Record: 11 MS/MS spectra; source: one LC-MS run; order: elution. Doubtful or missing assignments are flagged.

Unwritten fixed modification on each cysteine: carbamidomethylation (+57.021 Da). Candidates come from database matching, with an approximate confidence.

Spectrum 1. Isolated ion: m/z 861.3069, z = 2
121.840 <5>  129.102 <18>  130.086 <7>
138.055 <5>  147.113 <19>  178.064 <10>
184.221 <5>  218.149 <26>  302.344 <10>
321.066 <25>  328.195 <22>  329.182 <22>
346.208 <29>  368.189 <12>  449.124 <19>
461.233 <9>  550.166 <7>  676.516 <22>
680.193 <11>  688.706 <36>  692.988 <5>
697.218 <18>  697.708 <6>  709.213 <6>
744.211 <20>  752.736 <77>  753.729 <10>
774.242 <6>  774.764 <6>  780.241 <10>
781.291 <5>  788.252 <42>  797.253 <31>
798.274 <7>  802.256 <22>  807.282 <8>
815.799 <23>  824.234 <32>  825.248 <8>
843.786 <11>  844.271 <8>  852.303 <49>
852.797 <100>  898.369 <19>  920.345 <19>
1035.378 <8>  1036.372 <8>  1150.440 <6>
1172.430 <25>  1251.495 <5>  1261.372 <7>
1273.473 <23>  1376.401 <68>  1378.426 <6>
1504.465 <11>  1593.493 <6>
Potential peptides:
1. CCQTHDNCYDQAK + a sodium ion in place of a proton (+21.982 Da) (site open) (prob. 0.90)
Interpreted peaks:
ion	m/z
y1	147.113
y2	218.149
y3	346.208
y4	461.233
y7	898.369
y8	1035.378
y9	1172.430
y10	1273.473
y12(2+)	781.291
b2	321.066
b3	449.124
b4	550.166
b6	824.234
b9	1261.372
b10	1376.401
b10(2+)	688.706
b11	1504.465
b11(2+)	752.736
b12(2+)	788.252
y1-H2O	129.102
y1-NH3	130.086
y3-H2O	328.195
y3-NH3	329.182
b10-NH3(2+)	680.193
b11-NH3(2+)	744.211
parent-H2O(2+)	852.303
parent-NH3(2+)	852.797

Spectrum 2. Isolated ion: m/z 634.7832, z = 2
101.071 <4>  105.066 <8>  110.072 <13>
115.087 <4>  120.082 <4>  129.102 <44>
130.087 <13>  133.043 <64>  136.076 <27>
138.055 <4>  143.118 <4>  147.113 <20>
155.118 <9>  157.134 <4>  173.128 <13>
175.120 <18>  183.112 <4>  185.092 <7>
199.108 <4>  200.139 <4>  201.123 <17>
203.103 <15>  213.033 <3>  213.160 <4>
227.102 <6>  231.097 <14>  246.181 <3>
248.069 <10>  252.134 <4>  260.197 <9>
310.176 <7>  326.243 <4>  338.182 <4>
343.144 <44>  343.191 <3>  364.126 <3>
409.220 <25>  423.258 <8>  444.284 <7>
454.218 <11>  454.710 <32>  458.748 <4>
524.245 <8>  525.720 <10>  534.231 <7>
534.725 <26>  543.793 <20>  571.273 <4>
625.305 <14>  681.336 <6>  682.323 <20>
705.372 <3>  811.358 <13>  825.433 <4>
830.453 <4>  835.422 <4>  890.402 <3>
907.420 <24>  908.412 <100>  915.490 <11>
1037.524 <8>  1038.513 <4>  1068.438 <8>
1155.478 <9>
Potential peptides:
1. ISCPEGTN(deam)AYR (prob. 0.99)
Modified residues: deamidation on N8; Order taken from the database: G6-T7
Interpreted peaks:
ion	m/z
y1	175.120
y2	338.182
y3	409.220
y4	524.245
y6	682.323
y7	811.358
y8	908.412
y8(2+)	454.710
y9	1068.438
y9(2+)	534.725
y10	1155.478
b2	201.123
y8-H2O	890.402
y9-H2O(2+)	525.720
b2-H2O	183.112
b3-H2O	343.144
a2	173.128
int PE-CO	199.108
int PE	227.102
int SC	248.069
imm(C(cam))	133.043
imm(Y)	136.076

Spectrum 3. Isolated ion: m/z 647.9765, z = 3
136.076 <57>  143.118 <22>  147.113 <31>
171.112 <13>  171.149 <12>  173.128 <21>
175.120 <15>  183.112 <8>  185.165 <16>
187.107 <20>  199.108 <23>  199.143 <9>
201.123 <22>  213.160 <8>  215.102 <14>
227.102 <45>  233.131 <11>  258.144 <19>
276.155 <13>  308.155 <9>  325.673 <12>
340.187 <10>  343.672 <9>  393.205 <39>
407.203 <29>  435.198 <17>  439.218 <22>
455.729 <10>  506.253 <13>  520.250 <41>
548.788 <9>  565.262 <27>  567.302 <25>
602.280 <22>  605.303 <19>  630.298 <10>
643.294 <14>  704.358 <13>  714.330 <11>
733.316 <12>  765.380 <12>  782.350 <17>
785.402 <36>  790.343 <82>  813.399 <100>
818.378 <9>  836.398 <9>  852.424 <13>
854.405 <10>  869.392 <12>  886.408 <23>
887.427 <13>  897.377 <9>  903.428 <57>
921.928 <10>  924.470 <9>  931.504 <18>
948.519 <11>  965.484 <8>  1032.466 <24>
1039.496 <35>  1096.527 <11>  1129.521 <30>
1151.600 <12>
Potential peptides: no confident match

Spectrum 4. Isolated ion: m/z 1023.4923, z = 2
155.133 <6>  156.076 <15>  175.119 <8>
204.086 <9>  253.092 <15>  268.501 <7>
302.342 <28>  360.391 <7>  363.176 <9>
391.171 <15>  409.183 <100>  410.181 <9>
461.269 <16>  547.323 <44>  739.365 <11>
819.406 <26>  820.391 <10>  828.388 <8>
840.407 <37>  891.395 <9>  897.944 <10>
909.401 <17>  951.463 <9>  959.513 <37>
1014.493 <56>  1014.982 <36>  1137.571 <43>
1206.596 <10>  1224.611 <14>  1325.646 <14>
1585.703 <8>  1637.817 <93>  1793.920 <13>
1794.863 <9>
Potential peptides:
1. HN(deam)GVPSQTSPTVTYDSNLK (prob. 0.90)
Modified residues: deamidation on N2; Order taken from the database: H1-N2, G3-V4, P5-Q7, P10-V12, Y14-D15, S16-K19
Interpreted peaks:
ion	m/z
y4	461.269
y6	739.365
y7	840.407
y10	1137.571
y11	1224.611
y12	1325.646
y15	1637.817
y15(2+)	819.406
y17	1793.920
b2	253.092
b4	409.183
b9	909.401
b12	1206.596
b15	1585.703
b4-H2O	391.171
b9-H2O	891.395
parent-H2O(2+)	1014.493
parent-NH3(2+)	1014.982

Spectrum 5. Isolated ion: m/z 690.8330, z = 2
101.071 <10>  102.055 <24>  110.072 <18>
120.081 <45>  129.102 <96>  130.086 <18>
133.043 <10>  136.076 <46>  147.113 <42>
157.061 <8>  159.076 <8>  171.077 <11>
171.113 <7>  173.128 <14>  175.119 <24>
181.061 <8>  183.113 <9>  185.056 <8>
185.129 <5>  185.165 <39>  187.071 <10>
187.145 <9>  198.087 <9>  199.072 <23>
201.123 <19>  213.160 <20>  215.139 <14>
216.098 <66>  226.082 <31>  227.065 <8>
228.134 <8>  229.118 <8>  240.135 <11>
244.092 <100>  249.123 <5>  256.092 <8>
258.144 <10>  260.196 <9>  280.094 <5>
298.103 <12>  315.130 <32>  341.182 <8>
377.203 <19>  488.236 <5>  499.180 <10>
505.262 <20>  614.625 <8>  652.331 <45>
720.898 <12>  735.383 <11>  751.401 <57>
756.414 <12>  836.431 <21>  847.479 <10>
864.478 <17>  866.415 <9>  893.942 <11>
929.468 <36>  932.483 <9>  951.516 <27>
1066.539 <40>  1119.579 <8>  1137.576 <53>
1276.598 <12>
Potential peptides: no reliable match

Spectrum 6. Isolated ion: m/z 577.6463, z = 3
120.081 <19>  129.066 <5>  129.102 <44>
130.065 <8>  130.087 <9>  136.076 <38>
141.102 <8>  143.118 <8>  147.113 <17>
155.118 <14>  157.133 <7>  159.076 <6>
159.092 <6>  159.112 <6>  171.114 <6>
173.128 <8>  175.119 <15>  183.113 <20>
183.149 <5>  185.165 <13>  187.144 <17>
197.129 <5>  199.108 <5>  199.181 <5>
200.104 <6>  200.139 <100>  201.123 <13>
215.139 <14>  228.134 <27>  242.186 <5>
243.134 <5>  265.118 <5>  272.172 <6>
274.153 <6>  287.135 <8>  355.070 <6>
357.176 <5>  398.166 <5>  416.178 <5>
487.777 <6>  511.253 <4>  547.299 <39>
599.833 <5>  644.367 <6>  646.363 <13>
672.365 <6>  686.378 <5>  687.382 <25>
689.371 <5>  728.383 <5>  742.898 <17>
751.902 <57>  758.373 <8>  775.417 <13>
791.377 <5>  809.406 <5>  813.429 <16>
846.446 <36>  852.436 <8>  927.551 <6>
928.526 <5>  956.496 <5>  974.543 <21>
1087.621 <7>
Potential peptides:
1. NIESAQLKAEVPQFR via the M+1 peak (prob. 0.99)
Modified residues: none; Order taken from the database: N1-I2, S4-Q6, P12-F14
Interpreted peaks:
ion	m/z
y1	175.119
y4	547.299
y4(2+)	274.153
y5	646.363
y6	775.417
y7	846.446
y8	974.543
y8(2+)	487.777
y9	1087.621
y12(2+)	687.382
y13(2+)	751.902
b2	228.134
b3	357.176
y10-NH3(2+)	599.833
y13-H2O(2+)	742.898
a2	200.139
int SA	159.076
int VP	197.129
int AQ	200.104
int IE-CO	215.139
int LK	242.186
int IE	243.134
int SAQ	287.135
int ESAQ	416.178
imm(F)	120.081

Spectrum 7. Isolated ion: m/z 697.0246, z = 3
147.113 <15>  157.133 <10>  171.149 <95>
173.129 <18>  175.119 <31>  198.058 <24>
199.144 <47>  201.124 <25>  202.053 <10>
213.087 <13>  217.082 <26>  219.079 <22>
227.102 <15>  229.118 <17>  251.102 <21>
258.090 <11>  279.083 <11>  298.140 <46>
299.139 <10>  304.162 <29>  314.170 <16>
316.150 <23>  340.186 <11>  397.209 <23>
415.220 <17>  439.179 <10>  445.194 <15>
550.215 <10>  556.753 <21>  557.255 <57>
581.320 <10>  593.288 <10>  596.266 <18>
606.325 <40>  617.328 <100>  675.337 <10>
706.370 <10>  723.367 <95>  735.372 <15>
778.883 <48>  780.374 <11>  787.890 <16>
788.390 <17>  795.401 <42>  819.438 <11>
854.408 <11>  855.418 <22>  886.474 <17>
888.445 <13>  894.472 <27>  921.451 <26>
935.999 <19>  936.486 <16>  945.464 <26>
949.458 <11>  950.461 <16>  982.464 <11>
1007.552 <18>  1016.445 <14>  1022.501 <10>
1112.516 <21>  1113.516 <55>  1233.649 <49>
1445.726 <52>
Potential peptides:
1. VVDTVEPDPELVAKYEER via the M+1 peak (prob. 0.99)
Modified residues: none; Order taken from the database: P7-D8, P9-E10, A13-K14, Y15-E16
Interpreted peaks:
ion	m/z
y1	175.119
y2	304.162
y4	596.266
y6	795.401
y7	894.472
y8	1007.552
y10	1233.649
y10(2+)	617.328
y12	1445.726
y12(2+)	723.367
y13(2+)	787.890
y16(2+)	945.464
b2	199.144
b3	314.170
b4	415.220
b8	855.418
y13-H2O(2+)	778.883
b4-H2O	397.209
a2	171.149
int TV-CO	173.129
int TV	201.124
int PD	213.087
int DT	217.082
int EP	227.102
int VE	229.118
int VDT-H2O	298.140
int VDT	316.150
int PEL	340.186
int DTVE	445.194
y13(2+) M+1	788.390

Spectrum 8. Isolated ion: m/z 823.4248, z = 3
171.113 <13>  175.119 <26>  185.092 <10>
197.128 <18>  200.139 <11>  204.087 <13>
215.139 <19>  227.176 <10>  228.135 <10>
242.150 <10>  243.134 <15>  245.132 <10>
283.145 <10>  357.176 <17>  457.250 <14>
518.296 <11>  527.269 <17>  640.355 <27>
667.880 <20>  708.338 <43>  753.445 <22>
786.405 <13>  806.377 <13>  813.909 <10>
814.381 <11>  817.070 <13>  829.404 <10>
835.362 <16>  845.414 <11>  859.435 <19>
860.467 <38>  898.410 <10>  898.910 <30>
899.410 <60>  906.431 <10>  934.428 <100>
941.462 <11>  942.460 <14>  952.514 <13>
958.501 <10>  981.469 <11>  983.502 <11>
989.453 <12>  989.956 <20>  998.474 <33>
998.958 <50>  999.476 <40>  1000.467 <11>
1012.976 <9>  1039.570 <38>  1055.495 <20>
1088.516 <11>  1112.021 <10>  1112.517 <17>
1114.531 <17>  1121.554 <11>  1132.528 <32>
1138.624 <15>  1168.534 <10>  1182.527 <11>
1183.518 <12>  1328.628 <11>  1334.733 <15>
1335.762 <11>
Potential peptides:
1. VDSRDDFVPTPVVSQAILTHNR via the M+2 peak (prob. 0.90)
Modified residues: none; Order taken from the database: V1-F7, P9-T10, P11-V12, Q15-A16, T19-N21
Interpreted peaks:
ion	m/z
y1	175.119
y4	527.269
y5	640.355
y6	753.445
y8	952.514
y9	1039.570
y10	1138.624
y12	1334.733
y12(2+)	667.880
b7	835.362
b8	934.428
b10	1132.528
b12	1328.628
b10-H2O	1114.531
a8	906.431

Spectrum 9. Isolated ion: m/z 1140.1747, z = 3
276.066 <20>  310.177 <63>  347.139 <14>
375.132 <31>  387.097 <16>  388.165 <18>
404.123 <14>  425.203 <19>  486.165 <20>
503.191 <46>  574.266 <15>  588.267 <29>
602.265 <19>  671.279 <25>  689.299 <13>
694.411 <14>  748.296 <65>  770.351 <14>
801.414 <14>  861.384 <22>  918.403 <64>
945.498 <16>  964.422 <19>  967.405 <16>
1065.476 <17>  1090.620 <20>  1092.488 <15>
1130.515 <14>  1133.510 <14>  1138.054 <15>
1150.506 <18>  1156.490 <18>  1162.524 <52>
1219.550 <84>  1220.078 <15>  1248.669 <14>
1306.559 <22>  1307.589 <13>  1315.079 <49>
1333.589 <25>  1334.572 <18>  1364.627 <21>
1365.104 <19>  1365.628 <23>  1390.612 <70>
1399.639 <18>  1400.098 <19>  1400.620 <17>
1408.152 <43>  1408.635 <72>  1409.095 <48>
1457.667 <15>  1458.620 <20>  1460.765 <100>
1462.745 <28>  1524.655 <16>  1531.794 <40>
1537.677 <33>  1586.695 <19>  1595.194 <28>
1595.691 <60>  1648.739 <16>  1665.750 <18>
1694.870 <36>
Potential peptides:
1. VQCDVSVGFICKNEDQFGNGPFGLCYDYK via the M+2 peak (prob. 0.99)
Modified residues: only the fixed ones; Order taken from the database: V1-Q2, G8-I10, C11-D15, Y28-K29
Interpreted peaks:
ion	m/z
y2	310.177
y3	425.203
y4	588.267
y5	748.296
y6	861.384
y7	918.403
y8	1065.476
y9	1162.524
y10	1219.550
y11	1333.589
y12	1390.612
y13	1537.677
y14	1665.750
y19(2+)	1156.490
y22(2+)	1315.079
y23(2+)	1364.627
y25(2+)	1457.667
y27(2+)	1595.194
b3	388.165
b4	503.191
b5	602.265
b6	689.299
y22-NH3(2+)	1306.559
y27-NH3(2+)	1586.695
b4-NH3	486.165
b6-H2O	671.279
b7-H2O	770.351
a5	574.266
parent-H2O(3+)	1133.510
int CD	276.066
int CDV	375.132
int QCD	404.123
y27(2+) M+1	1595.691

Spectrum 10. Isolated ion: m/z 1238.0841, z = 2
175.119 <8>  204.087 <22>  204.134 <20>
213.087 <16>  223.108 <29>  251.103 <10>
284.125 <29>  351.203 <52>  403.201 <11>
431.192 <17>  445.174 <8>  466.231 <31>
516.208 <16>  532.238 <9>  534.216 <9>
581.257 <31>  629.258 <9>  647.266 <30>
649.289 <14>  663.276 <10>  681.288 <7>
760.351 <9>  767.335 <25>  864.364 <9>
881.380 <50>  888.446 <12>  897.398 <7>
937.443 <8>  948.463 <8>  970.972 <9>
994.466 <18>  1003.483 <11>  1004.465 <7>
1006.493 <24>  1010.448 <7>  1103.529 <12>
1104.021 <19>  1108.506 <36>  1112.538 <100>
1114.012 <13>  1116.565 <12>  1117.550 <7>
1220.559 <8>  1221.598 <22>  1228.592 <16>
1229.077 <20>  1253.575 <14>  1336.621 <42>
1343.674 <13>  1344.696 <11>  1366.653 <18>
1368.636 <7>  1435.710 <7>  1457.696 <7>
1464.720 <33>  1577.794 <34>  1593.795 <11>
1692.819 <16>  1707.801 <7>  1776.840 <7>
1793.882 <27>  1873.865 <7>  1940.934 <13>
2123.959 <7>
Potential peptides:
1. SYPDAFTDLKDININWDDFGK via the M+1 peak (prob. 0.99)
Modified residues: none; Order taken from the database: S1-Y2, P3-D4, G20-K21
Interpreted peaks:
ion	m/z
y2	204.134
y3	351.203
y4	466.231
y5	581.257
y6	767.335
y7	881.380
y8	994.466
y9	1108.506
y10	1221.598
y11	1336.621
y12	1464.720
y13	1577.794
y14	1692.819
y15	1793.882
y16	1940.934
y16(2+)	970.972
y17(2+)	1006.493
y19(2+)	1112.538
b2	251.103
b5	534.216
b6	681.288
b9	1010.448
b11	1253.575
b12	1366.653
b14	1593.795
b18	2123.959
y7-NH3	864.364
y15-NH3	1776.840
y15-H2O(2+)	888.446
y19-H2O(2+)	1103.529
y19-NH3(2+)	1104.021
b4-H2O	445.174
b5-H2O	516.208
b6-H2O	663.276
a2	223.108
parent-NH3(2+)	1229.077
int PD	213.087
int PDA	284.125
int PDAF	431.192
int PDAFT	532.238
int PDAFTD	647.266

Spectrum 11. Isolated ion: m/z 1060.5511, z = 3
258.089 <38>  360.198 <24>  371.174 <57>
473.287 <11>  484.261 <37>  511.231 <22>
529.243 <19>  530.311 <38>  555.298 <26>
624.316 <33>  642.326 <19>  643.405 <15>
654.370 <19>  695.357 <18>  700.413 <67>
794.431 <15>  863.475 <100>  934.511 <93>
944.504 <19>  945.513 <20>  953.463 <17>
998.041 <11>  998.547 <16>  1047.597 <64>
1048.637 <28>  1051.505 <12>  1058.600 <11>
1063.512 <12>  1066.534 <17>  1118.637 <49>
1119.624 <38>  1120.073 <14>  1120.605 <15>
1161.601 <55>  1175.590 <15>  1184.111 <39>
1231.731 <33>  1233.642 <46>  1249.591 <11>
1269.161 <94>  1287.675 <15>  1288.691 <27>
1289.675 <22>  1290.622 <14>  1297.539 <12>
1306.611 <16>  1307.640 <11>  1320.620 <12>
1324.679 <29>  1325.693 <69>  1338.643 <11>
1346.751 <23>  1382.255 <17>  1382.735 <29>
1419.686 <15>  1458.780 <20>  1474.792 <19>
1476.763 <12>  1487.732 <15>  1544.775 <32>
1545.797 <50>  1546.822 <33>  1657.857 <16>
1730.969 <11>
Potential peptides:
1. GTPCLIAVEQDYTGKAQDLALAYGLGIGGAR via the M+1 peak (prob. 0.99)
Modified residues: only the fixed ones; Order taken from the database: G1-C4, E9-D11, Y12-T13, G14-A16, G24-L25, G28-R31
Interpreted peaks:
ion	m/z
y4	360.198
y5	473.287
y6	530.311
y8	700.413
y9	863.475
y10	934.511
y11	1047.597
y12	1118.637
y13	1231.731
y14	1346.751
y15	1474.792
y18	1730.969
y20(2+)	998.041
y23(2+)	1184.111
y24(2+)	1233.642
y25(2+)	1269.161
y26(2+)	1325.693
y27(2+)	1382.255
b5	529.243
b6	642.326
b20(2+)	1066.534
y23-NH3(2+)	1175.590
b5-H2O	511.231
b6-H2O	624.316
b7-H2O	695.357
b8-H2O	794.431
b10-H2O	1051.505
int PC	258.089
int PCL	371.174
int PCLI	484.261
int PCLIA	555.298
int PCLIAV	654.370
y20(2+) M+1	998.547

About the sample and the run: Proteins were subjected to digestion with trypsin.